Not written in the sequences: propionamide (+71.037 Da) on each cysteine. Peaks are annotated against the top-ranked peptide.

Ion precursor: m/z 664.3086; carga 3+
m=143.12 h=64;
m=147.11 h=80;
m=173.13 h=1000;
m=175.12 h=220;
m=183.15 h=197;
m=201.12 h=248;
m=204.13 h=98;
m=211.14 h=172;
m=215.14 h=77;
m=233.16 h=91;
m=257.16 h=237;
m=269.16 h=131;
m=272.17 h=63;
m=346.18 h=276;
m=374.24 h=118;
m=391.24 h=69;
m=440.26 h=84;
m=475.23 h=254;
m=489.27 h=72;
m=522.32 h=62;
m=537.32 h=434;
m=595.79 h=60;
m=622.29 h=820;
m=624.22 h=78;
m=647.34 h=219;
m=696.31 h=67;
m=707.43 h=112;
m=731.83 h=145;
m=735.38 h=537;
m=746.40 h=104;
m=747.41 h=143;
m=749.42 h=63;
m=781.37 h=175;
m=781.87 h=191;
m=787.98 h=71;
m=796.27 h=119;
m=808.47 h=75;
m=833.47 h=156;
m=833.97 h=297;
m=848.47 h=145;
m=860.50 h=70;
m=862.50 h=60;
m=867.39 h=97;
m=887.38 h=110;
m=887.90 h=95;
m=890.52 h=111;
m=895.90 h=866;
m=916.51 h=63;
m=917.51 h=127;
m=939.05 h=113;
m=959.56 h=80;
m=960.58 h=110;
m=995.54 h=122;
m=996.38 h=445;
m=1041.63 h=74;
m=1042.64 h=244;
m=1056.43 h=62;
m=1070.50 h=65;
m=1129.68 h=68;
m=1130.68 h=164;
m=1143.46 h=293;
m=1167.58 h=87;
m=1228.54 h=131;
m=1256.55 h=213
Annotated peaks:
y1 175.12
y3 346.18
y4 475.23
y5 622.29
y6 735.38
y7 848.47
y8 995.54
y10 1167.58
y12 2+ 696.31
y13 2+ 731.83
y14 2+ 781.37
y16 2+ 867.39
y17 2+ 895.90
b2 201.12
b12 1143.46
b13 1256.55
y8-H2O 2+ 489.27
a2 173.13
a13 1228.54
FLI internal 374.24
y14 2+ isotope 781.87
Possible sequences:
- SLGGDVASDGDFLIFEGNR plus a sodium ion in place of a proton (+21.982 Da), site not determined (very likely)

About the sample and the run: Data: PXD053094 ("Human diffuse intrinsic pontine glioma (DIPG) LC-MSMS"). Origin (species): Homo sapiens. Recorded for this sample: material: anti-Flag immunoprecipitate from whole-cell lysate; extract: Flag affinity pull-down, SDS-PAGE gel bands. Digest: trypsin. Which instrument and fragmentation? Q Exactive HF and HCD.